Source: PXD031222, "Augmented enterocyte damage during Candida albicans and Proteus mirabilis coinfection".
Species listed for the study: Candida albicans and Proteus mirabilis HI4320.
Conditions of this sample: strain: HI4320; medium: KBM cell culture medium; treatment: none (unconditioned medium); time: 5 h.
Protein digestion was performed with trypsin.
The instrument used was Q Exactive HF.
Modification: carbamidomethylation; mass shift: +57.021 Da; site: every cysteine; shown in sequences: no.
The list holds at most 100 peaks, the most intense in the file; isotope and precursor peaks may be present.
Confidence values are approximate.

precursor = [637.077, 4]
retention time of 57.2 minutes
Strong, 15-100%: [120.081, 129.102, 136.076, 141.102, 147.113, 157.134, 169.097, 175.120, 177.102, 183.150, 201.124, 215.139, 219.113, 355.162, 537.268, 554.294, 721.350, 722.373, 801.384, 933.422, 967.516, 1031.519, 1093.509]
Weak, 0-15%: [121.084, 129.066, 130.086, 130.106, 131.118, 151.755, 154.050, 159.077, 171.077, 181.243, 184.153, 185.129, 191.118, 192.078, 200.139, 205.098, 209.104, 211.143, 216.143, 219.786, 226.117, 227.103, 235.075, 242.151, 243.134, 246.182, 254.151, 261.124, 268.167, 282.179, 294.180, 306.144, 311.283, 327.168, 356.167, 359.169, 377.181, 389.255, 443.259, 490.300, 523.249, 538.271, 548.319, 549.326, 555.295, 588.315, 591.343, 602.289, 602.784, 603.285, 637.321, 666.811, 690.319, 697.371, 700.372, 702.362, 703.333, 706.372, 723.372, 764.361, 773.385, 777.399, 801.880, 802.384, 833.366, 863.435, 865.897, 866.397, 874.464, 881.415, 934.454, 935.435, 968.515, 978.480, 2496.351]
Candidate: KAPEQPAISAFALQDNSADTTNKK
Estimated probability: 0.90
Modified residues: none
Calculated monoisotopic mass: 2544.2820 Da
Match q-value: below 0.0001
Neutral mass: 2544.279 Da
Identified fragments: 120.081 F immonium, 129.102 y1-H2O, 554.294 b5, 355.162 internal-PEQ, 722.373 b7, 537.268 b5-NH3, 147.113 y1, 1093.509 y10, 602.289 y11-H2O^2, 591.343 y5, 555.295 b5 iso1, 706.372 y6, 377.181 internal-SAFA, 306.144 internal-SAF, 121.084 F immonium iso1, 723.372 b7 iso1, 130.086 y1-NH3, 200.139 b2, 777.399 y7, 978.480 y9, 523.249 internal-PEQPA, 389.255 y3, 356.167 internal-PEQ iso1, 282.179 internal-PAI, 538.271 b5-NH3 iso1, 130.106 y1-H2O iso1, 490.300 y4